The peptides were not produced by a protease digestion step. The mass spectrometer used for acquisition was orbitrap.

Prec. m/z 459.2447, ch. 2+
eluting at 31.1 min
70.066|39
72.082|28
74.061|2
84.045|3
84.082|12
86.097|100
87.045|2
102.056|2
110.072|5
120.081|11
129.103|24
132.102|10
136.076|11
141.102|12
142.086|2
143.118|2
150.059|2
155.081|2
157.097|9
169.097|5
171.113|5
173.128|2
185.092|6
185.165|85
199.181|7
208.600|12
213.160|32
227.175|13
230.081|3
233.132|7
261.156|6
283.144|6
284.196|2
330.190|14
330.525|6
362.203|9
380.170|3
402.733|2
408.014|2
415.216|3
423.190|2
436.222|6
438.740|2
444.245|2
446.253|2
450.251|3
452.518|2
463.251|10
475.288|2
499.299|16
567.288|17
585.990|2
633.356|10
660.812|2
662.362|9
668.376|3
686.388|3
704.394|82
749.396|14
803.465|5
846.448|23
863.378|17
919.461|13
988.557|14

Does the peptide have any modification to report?
No modification to report.

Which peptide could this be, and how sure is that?
APSYGARPV, secure, 98%

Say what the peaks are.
[(70.066, "Imm-P"), (72.082, "Imm-V"), (136.076, "Imm-Y"), (141.102, "a2"), (169.097, "b2"), (415.216, "y8-NH3++"), (499.299, "y5"), (662.362, "y6"), (749.396, "y7"), (846.448, "y8")]